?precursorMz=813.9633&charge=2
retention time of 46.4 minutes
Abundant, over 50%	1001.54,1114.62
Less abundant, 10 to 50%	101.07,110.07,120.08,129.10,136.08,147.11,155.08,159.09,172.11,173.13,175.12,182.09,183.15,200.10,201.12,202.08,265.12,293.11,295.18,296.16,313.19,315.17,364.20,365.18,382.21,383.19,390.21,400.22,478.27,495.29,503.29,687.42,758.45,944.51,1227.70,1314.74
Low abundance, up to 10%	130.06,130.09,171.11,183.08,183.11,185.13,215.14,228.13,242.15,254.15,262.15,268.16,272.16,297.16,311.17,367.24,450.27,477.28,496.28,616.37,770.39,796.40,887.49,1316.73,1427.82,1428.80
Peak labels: y1 (175.12), y2 (262.15), y3 (390.21), y4 (503.29), y6 (687.42), y7 (758.45), y8 (887.49), y9 (944.51), y10 (1001.54), y11 (1114.62), y12 (1227.70), y13 (1314.74), y14 (1427.82), b2 (200.10), b3 (313.19), b4 (400.22), b2-H2O (182.09), b2-NH3 (183.08), b3-H2O (295.18), b3-NH3 (296.16), b4-H2O (382.21), b4-NH3 (383.19), b5-H2O (495.29), b5-NH3 (496.28), a1 (101.07), a2 (172.11), internal-LG (171.11), internal-LS-CO (173.13), internal-LS-H2O (183.11), internal-AL (185.13), internal-LS (201.12), internal-LGG (228.13), internal-IQ (242.15), internal-ALS-H2O (254.15), internal-ALS (272.16)
Best candidate: QALSILGGEAALIQSR
ID confidence: 99%
Modified residues: none
Chemical formula: C70H123N21O23
Calculated monoisotopic mass: 1625.9101 Da
Share of listed intensity explained: 64%
Backbone bonds with an ion: 13 of 15
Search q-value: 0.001
From protein: EF-hand domain-containing protein (PCOR1329_LOCUS32870, A0ABN9SV38)
Residues: 519-534

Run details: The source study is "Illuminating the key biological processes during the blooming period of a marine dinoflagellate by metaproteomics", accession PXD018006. Sampled organism(s): Prorocentrum donghaiense. The sample: material: cells (field phytoplankton); setting: coastal sea, dinoflagellate bloom area; extract: tryptic peptides, high-pH reversed-phase fraction. Digested with trypsin. Setup: Q Exactive HF, HCD.